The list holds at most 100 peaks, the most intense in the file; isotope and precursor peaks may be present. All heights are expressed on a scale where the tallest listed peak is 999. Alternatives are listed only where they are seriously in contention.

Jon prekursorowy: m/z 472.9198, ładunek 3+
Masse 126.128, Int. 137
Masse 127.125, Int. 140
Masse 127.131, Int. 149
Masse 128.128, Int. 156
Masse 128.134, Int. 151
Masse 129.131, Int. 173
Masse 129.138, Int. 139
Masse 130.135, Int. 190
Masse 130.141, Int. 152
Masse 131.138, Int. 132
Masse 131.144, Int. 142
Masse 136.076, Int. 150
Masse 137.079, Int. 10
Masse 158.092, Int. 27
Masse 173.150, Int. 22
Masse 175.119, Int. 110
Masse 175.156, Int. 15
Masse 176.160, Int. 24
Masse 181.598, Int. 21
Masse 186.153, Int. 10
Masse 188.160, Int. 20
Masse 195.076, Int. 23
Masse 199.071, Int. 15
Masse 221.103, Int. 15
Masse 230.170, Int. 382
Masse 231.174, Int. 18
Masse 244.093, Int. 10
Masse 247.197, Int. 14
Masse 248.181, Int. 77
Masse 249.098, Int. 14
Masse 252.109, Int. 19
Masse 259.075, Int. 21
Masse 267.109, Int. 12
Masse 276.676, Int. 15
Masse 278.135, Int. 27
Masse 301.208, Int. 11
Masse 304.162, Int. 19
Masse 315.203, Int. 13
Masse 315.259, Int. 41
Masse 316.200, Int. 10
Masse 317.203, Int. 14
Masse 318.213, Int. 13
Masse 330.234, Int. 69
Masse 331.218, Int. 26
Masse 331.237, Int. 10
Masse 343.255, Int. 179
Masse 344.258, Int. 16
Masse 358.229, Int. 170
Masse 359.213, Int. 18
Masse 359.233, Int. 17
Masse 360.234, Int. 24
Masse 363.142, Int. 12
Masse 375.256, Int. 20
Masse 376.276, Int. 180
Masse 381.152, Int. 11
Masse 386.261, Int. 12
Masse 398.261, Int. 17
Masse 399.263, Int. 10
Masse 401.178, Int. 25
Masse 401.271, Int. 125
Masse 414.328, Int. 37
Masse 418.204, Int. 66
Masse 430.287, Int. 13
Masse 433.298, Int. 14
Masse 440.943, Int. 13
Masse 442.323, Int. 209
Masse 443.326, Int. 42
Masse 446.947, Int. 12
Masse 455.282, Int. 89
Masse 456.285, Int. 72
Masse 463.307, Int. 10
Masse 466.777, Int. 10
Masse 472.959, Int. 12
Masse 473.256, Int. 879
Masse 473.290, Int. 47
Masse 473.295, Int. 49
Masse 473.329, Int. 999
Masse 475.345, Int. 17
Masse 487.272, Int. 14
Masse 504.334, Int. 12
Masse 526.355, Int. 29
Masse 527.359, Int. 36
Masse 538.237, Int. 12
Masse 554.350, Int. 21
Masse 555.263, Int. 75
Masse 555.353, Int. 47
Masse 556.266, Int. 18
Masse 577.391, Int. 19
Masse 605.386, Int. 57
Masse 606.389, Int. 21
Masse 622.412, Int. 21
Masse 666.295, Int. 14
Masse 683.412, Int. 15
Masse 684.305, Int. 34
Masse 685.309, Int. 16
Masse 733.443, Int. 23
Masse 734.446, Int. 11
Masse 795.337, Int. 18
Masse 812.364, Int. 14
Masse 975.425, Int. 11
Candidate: [+229.1629]-LVYQEHNER, high
Monoisotopic mass: 1415.7360 Da | Mass error: +1.1 ppm | Bond coverage: 8 of 8 | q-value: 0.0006 | Neutral mass: 1415.738 Da
Labelled peaks:
ion	m/z
tag reporter	126.128
tag reporter	127.125
tag reporter	127.131
tag reporter	128.128
tag reporter	128.134
tag reporter	129.131
tag reporter	129.138
tag reporter	130.135
tag reporter	130.141
tag reporter	131.138
tag reporter	131.144
immonium Y	136.076
immonium Y 13C	137.079
y1-NH3	158.092
y1	175.119
intact tag	230.170
intact tag 13C	231.174
y4 2+	278.135
y2	304.162
a1	315.259
b1	343.255
b1 13C	344.258
int(EHN-H2O)	363.142
int(EHN)	381.152
y3-NH3	401.178
a2	414.328
y3	418.204
b2	442.323
b2 13C	443.326
y4-NH3	538.237
y4	555.263
y4 13C	556.266
a3	577.391
b3	605.386
b3 13C	606.389
y5-H2O	666.295
y5	684.305
y5 13C	685.309
b4	733.443
b4 13C	734.446
y6-NH3	795.337
y6	812.364
y7	975.425

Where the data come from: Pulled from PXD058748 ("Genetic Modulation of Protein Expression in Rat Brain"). Species sampled: Rattus norvegicus. Experimental condition: material: whole brain. Enzyme: trypsin. MS/MS on Orbitrap Fusion, fragmentation by HCD.